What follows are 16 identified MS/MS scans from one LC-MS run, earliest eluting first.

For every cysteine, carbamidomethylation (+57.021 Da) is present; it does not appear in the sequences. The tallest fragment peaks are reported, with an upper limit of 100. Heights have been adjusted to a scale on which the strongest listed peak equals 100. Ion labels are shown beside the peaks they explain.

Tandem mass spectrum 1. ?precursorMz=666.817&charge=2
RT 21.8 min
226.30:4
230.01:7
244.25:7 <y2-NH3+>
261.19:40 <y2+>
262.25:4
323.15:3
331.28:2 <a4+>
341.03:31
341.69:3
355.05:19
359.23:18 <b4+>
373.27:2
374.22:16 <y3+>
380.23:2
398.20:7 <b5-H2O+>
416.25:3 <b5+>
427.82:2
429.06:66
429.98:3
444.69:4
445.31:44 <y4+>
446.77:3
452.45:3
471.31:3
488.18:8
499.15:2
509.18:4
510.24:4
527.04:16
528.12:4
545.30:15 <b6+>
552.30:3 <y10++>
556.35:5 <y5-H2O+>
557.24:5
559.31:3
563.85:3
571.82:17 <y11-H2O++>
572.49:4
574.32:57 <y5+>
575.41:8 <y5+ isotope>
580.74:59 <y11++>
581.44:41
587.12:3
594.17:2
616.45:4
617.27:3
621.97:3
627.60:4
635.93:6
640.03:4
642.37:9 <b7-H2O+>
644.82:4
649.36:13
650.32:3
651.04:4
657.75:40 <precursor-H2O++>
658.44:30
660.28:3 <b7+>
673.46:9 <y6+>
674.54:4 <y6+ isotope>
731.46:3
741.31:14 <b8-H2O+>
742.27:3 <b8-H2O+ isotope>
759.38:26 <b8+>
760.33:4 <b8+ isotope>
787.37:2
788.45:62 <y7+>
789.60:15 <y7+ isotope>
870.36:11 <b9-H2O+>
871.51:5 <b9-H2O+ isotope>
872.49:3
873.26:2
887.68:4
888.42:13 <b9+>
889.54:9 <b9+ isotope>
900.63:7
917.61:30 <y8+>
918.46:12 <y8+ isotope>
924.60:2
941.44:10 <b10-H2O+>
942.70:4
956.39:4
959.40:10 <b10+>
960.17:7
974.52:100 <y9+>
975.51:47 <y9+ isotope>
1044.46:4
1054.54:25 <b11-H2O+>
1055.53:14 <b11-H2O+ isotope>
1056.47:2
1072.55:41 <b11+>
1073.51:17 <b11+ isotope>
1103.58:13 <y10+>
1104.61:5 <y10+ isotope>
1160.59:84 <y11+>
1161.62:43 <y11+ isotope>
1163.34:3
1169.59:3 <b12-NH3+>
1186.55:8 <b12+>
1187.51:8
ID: TAGEGEDVEAINK (99%)
Modifications: none
Bonds covered: 11 of 12
Stretches of unproven order: T1-A2

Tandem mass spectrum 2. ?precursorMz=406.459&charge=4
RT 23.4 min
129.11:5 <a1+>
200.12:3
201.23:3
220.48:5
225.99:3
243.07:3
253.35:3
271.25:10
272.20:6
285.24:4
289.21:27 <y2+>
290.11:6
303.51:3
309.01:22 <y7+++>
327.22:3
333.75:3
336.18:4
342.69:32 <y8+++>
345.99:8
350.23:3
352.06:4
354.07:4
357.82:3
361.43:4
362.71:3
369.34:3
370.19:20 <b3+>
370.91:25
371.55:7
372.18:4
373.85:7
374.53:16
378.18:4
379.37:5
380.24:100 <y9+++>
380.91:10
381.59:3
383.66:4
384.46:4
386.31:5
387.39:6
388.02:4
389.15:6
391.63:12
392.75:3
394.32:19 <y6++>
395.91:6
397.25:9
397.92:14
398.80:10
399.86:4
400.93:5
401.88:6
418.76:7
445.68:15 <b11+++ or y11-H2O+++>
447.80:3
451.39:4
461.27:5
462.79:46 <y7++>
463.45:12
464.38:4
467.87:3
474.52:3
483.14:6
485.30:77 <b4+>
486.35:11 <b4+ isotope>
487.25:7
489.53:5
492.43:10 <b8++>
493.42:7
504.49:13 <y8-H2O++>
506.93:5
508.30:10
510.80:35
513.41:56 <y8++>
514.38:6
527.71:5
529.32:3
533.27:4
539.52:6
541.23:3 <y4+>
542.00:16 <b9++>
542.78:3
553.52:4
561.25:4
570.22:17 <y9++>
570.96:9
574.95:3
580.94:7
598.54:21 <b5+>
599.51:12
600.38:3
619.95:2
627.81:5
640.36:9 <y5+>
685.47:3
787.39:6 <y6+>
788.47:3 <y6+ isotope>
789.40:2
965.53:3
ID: RNVDITHFVHDNR (99%)
Modifications: none
Bonds covered: 8 of 12
Stretches of unproven order: R1-V3, H10-D11, N12-R13

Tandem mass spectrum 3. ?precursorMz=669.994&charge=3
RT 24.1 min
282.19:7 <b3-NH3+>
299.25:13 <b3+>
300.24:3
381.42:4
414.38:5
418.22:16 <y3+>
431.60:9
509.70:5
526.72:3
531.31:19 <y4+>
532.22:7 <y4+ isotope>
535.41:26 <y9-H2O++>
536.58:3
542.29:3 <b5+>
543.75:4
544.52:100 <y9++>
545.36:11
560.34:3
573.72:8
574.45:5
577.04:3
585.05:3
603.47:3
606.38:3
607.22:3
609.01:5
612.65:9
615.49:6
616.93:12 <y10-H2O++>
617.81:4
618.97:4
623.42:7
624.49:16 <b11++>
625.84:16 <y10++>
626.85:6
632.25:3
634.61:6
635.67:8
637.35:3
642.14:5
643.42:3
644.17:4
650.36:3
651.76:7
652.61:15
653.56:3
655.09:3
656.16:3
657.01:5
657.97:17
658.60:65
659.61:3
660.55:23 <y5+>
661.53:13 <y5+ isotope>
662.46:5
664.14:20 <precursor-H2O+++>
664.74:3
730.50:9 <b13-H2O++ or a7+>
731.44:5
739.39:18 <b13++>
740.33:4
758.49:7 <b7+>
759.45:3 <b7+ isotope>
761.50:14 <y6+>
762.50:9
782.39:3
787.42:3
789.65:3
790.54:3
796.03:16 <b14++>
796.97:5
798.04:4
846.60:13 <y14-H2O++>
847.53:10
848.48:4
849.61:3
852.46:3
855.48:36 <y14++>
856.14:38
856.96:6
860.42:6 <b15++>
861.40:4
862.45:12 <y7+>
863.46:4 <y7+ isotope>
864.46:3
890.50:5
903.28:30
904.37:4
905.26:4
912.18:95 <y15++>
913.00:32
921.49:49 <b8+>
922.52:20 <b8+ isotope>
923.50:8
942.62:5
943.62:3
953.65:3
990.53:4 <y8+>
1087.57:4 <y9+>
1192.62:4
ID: NAIDKSEYPQTTELENR (99%)
Modifications: none
Bonds covered: 12 of 16
Stretches of unproven order: N1-A2, D4-K5, S6-E7, N16-R17

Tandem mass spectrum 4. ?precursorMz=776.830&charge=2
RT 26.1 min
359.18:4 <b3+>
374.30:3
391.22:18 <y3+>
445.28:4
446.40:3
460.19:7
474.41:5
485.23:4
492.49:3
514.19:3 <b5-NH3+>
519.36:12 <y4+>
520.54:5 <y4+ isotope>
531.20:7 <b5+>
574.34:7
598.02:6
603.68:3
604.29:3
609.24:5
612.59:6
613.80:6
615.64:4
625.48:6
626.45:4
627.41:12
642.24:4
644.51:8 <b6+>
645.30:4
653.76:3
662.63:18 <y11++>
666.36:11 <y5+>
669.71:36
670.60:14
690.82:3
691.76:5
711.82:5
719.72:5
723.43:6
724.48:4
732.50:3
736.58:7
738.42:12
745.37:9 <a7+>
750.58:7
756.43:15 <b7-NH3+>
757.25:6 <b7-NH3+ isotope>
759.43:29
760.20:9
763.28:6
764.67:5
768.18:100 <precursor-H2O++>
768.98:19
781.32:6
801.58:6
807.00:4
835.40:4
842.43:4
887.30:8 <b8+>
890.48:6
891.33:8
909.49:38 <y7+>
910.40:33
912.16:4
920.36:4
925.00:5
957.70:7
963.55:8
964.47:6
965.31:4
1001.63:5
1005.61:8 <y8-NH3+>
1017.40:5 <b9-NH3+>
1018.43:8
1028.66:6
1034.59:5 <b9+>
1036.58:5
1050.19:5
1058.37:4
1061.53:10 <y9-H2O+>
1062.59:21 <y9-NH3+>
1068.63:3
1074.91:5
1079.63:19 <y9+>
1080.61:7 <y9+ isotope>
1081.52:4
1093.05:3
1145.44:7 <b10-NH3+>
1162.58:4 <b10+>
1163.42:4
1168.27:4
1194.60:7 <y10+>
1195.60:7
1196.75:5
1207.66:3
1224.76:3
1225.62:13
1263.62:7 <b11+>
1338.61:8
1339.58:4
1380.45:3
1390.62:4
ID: DNEDGLENFQTDR (99%)
Modifications: none
Bonds covered: 9 of 12
Stretches of unproven order: D1-N2, E7-N8, D12-R13

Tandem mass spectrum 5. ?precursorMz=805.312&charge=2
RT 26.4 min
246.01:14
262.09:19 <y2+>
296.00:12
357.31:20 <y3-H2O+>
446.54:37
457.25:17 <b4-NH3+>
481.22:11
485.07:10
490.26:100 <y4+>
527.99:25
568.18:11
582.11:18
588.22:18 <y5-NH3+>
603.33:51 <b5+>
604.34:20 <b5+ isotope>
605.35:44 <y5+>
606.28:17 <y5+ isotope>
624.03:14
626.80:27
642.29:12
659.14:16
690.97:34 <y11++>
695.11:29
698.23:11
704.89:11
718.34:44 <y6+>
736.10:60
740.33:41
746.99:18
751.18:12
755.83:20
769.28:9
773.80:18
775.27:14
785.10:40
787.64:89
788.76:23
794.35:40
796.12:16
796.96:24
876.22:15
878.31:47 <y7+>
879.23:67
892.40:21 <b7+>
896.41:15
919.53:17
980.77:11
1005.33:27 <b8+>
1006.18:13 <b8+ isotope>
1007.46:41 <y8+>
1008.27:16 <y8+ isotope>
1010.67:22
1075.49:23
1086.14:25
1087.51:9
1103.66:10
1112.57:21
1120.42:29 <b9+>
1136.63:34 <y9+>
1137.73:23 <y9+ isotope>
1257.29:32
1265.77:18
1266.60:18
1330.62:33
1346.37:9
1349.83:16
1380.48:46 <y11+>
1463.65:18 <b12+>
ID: DNDEEECLDDLDK (99%)
Modifications: only the fixed ones
Bonds covered: 9 of 12
Stretches of unproven order: D1-N2, D3-E4, D10-L11

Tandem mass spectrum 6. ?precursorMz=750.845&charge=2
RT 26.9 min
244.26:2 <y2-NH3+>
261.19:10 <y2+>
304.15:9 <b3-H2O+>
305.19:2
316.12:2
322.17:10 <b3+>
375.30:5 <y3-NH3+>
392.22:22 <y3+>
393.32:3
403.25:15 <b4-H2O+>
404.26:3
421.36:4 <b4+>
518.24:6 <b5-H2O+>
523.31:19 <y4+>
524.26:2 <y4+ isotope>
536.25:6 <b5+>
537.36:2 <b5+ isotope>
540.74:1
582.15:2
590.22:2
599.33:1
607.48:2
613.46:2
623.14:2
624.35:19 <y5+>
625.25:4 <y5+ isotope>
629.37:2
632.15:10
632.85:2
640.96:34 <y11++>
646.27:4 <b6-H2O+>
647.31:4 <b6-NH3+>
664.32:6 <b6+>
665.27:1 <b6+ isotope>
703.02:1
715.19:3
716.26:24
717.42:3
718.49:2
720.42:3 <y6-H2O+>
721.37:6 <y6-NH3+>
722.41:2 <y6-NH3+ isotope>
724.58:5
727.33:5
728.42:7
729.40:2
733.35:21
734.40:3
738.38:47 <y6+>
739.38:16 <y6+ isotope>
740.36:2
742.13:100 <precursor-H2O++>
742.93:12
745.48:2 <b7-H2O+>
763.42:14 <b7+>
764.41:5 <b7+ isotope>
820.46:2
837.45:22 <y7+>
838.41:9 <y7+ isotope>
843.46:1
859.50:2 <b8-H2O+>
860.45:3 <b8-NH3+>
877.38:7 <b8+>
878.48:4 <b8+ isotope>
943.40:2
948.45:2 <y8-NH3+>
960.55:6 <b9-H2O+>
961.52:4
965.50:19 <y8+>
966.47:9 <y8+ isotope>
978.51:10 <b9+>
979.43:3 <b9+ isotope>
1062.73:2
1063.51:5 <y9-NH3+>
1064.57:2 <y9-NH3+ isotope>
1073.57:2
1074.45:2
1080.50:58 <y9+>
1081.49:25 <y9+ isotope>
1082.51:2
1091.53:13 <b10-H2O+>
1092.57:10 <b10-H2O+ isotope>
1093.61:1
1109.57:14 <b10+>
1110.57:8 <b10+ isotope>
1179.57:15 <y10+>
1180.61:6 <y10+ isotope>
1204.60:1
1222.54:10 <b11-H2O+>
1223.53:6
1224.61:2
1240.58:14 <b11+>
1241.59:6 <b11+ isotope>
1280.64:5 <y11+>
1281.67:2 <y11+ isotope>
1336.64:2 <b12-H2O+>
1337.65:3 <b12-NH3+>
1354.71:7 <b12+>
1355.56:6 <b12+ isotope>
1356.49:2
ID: GYTVDQVNTMMNK (99%)
Modifications: none
Bonds covered: 11 of 12
Stretches of unproven order: G1-Y2

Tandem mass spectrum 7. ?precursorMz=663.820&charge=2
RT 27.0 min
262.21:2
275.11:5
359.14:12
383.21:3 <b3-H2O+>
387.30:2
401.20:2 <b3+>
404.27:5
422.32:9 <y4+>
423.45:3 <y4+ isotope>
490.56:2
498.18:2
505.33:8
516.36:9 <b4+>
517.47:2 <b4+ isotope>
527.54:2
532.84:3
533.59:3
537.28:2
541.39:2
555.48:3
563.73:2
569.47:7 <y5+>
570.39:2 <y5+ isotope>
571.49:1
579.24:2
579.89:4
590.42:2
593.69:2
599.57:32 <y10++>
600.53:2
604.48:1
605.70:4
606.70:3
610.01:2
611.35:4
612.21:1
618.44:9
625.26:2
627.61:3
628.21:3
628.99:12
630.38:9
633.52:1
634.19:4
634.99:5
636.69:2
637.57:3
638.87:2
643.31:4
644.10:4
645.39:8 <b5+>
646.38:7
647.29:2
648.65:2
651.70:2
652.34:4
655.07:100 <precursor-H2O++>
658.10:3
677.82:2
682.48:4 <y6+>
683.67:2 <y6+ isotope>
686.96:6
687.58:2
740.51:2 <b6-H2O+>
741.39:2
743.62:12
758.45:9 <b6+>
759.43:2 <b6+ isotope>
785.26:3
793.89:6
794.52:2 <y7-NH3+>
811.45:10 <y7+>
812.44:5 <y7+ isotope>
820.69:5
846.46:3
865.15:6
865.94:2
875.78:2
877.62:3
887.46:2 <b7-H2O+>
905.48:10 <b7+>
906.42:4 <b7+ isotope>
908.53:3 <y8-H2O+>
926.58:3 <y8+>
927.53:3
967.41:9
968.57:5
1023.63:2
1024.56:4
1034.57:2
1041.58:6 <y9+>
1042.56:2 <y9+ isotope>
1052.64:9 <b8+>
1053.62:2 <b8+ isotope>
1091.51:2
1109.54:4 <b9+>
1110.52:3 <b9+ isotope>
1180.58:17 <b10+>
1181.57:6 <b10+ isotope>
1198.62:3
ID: ERDDEIFFGAK (99%)
Modifications: none
Bonds covered: 10 of 10
Stretches of unproven order: none

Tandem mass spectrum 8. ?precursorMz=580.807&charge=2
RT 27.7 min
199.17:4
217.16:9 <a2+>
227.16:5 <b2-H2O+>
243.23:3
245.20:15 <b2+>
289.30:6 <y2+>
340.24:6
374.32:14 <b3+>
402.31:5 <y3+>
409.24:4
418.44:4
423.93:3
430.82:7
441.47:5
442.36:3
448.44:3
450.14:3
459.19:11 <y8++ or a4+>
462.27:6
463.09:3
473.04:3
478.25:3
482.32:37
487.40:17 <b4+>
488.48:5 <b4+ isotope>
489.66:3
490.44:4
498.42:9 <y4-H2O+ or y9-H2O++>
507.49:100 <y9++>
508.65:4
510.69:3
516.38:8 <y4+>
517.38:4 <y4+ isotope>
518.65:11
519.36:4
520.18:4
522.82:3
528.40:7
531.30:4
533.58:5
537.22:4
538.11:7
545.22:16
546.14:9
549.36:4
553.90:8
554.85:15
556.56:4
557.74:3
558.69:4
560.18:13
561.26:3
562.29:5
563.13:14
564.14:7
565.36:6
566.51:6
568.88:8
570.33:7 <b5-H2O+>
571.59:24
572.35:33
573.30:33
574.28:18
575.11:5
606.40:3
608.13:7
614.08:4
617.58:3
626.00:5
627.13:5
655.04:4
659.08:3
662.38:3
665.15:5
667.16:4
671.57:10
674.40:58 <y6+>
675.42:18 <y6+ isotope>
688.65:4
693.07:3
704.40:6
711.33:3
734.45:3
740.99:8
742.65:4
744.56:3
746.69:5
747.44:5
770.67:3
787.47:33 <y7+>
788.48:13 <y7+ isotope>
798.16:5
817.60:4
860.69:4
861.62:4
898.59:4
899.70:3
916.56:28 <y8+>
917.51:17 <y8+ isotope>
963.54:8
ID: FPELTGNINR (99%)
Modifications: none
Bonds covered: 7 of 9
Stretches of unproven order: T5-G6, N9-R10

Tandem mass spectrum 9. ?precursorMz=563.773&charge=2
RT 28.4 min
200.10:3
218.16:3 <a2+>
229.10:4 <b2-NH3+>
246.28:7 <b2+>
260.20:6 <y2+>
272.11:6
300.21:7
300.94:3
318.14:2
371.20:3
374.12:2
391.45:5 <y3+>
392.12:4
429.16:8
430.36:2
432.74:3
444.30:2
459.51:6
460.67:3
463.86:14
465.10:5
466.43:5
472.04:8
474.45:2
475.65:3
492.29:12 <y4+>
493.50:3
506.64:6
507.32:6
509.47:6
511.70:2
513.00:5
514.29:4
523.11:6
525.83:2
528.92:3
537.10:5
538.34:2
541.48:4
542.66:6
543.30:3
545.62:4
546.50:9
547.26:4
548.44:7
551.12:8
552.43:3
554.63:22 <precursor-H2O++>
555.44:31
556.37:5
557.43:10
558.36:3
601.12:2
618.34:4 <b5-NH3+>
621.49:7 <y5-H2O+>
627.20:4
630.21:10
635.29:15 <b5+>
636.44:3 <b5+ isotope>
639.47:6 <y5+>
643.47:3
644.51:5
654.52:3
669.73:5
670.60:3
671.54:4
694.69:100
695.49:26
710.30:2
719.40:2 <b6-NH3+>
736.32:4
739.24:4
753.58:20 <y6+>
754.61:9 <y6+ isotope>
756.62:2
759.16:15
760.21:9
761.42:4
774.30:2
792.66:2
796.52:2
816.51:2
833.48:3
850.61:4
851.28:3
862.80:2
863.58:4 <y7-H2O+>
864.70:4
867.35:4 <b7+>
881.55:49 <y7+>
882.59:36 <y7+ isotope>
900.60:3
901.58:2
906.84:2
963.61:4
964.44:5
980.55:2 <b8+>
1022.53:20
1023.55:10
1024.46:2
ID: NMQNFTMLK (99%)
Modifications: none
Bonds covered: 7 of 8
Stretches of unproven order: N1-M2

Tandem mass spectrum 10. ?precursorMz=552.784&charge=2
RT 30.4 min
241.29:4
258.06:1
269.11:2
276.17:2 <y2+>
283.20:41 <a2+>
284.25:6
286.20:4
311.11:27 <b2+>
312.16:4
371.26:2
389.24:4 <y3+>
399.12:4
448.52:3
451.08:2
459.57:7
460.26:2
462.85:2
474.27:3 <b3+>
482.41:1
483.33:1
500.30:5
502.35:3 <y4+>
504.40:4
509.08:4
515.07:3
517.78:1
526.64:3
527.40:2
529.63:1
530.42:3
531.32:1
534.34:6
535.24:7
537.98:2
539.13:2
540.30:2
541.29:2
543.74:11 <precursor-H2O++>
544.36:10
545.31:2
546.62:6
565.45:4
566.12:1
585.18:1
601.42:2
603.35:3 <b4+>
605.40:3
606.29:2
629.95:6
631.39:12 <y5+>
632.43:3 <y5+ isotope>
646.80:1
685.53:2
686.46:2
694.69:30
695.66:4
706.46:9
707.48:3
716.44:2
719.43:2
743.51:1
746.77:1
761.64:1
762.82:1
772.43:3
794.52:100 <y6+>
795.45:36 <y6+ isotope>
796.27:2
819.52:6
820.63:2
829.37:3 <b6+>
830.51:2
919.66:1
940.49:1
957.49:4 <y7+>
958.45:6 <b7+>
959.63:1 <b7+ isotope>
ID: FYYEILEK (95%)
Modifications: none
Bonds covered: 7 of 7
Stretches of unproven order: none

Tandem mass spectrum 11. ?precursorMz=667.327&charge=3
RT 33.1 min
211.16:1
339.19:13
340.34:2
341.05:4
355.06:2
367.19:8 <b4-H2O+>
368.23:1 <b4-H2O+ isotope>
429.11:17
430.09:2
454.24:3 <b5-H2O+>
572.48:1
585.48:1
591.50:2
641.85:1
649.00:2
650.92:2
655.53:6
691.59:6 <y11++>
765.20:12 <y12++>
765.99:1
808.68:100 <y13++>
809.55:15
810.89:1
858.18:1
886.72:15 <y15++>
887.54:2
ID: EVGVSFDCEEALEIFKK (90%)
Modifications: only the fixed ones
Bonds covered: 4 of 16
Stretches of unproven order: E1-V2, G3-V4, D7-K17

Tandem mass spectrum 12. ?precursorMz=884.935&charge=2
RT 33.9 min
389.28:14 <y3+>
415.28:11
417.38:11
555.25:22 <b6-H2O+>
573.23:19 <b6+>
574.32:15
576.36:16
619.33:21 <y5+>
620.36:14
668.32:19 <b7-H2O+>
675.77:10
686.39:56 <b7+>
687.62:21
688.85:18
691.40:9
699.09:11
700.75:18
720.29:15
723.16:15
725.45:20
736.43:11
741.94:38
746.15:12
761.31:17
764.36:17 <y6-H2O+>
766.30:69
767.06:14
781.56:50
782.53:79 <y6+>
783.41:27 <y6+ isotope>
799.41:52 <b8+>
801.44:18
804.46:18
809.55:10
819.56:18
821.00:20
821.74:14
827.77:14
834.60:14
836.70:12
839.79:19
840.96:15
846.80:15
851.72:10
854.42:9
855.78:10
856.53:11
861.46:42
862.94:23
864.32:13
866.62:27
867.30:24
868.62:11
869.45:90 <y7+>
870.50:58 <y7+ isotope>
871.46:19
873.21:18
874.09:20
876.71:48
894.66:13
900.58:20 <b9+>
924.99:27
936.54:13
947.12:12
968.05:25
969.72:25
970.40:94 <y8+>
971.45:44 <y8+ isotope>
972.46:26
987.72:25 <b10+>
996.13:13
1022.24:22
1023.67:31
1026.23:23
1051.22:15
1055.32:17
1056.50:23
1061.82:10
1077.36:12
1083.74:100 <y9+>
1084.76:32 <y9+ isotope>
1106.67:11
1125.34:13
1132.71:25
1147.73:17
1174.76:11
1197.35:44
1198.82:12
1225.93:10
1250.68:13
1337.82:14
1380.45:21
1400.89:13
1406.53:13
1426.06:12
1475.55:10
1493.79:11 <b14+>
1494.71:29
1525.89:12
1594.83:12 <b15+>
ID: SADADIIITSYDDITR (99%)
Modifications: none
Bonds covered: 9 of 15
Stretches of unproven order: S1-I6

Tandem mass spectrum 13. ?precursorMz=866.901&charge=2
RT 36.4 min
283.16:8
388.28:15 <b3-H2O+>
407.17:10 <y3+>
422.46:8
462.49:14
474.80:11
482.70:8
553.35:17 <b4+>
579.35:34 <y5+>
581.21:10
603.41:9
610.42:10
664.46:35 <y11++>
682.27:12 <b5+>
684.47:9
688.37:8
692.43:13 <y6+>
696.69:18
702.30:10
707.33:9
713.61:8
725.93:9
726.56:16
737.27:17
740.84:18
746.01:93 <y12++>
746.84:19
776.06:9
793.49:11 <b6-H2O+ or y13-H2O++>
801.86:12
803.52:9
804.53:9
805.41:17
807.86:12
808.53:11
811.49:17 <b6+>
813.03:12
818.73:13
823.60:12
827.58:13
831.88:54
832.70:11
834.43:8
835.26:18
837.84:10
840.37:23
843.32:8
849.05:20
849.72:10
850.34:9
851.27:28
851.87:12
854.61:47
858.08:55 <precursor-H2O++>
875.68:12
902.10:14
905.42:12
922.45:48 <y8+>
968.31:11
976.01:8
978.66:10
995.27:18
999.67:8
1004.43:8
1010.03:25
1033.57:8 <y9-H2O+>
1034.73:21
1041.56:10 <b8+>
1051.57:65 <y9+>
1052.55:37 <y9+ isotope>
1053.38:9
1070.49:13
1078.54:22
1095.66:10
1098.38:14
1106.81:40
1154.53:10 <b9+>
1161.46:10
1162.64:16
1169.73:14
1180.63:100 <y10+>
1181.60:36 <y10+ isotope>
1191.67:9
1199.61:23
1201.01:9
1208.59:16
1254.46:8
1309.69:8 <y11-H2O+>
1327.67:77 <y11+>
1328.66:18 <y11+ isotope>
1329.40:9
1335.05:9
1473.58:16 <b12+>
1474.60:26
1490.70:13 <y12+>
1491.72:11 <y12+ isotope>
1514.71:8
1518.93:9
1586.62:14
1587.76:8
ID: ELYFEEDDLDGFLK (99%)
Modifications: none
Bonds covered: 9 of 13
Stretches of unproven order: E1-L2, D10-G11, L13-K14

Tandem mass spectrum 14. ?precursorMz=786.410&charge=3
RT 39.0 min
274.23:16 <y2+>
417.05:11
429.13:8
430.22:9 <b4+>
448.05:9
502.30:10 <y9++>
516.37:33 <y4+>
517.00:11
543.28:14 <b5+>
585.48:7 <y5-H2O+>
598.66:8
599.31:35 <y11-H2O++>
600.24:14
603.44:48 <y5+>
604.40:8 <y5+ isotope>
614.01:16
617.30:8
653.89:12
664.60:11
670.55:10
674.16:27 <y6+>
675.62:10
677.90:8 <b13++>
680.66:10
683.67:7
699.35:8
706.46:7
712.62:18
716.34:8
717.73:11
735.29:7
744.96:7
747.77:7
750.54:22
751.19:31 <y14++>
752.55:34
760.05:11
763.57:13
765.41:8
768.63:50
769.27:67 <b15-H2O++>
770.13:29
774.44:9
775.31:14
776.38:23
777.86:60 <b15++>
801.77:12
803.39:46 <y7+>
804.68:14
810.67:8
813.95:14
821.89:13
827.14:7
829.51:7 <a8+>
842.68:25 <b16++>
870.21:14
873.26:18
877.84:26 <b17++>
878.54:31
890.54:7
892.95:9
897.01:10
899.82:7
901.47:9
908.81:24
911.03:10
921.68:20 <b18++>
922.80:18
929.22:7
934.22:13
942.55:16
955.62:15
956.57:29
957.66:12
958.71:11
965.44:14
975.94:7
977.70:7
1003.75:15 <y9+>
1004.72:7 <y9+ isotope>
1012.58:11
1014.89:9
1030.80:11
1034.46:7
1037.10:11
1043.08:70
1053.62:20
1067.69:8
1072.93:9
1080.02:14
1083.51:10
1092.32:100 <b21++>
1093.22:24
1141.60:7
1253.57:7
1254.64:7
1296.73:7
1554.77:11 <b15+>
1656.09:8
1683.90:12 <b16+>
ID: SNEVLAENGIDVISIEASELVR (90%)
Modifications: none
Bonds covered: 10 of 21
Stretches of unproven order: S1-V4, A6-N8, G9-I13, S14-I15, E19-L20

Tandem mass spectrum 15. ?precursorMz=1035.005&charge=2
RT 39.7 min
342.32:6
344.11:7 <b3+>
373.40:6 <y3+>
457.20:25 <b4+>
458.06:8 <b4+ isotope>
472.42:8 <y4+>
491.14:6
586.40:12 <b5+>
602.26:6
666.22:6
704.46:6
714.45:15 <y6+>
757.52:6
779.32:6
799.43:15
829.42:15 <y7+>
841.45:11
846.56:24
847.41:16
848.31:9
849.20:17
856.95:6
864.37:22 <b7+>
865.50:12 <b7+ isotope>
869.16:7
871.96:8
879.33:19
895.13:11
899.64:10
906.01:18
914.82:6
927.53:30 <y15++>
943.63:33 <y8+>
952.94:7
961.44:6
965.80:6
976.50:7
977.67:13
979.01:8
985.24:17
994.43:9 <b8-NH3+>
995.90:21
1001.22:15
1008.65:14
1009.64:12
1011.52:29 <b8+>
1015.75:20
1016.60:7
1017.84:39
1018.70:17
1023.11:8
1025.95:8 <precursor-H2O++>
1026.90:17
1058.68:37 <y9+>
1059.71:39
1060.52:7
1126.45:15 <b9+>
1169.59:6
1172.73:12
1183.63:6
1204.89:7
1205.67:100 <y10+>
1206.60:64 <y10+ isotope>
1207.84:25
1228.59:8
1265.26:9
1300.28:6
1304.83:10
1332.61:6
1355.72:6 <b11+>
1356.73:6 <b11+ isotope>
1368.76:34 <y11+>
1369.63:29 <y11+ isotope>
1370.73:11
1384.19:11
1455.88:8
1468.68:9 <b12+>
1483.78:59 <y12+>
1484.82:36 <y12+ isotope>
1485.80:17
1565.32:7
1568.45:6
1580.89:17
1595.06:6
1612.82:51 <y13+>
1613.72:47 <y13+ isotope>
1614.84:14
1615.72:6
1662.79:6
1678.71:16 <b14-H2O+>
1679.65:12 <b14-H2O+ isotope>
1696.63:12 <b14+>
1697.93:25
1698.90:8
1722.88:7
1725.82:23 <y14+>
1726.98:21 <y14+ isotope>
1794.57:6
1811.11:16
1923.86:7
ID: TNQIEDYFDNDLEVLLK (99%)
Modifications: none
Bonds covered: 13 of 16
Stretches of unproven order: T1-N2, L15-K17

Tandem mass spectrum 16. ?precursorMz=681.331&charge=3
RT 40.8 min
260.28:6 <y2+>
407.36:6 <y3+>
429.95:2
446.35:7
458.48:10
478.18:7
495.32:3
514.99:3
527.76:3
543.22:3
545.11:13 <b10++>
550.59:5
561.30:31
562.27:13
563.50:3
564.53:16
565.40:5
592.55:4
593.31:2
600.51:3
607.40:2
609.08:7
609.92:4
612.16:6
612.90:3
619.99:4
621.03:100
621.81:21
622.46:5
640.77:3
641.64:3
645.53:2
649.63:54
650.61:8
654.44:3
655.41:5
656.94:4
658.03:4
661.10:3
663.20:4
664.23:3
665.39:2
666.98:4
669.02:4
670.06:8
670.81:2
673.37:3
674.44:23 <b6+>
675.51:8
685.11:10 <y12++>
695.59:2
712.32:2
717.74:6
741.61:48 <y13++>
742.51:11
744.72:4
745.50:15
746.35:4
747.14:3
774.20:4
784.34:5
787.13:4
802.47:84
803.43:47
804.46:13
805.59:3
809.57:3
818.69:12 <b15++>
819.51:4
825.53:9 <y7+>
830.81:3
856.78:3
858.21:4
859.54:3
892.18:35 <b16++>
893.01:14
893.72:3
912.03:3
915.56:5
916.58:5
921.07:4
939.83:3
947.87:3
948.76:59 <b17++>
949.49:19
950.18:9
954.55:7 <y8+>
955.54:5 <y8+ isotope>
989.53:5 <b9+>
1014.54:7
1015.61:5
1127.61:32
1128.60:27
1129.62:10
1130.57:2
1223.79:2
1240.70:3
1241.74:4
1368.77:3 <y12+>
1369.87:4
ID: TTLDENLAMVEDTMAFLK (90%)
Modifications: none
Bonds covered: 8 of 17
Stretches of unproven order: T1-E5, L7-M9, D12-A15

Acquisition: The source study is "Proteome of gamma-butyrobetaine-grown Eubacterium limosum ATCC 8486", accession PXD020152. Source species: Eubacterium limosum. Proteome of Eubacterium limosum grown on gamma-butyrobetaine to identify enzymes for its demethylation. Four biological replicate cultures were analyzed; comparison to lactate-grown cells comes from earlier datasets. Cells lysed (RIPA, urea/thiourea), TCA precipitated, reduced, alkylated, trypsin digested; online 2D LC (high-pH C18 in 8 fractions, then low-pH C18) on Orbitrap Fusion, data-dependent MS/MS. Proteins were cut into peptides with trypsin. Run on Orbitrap Fusion. MS2 resolution: low (0.5 m/z tolerance).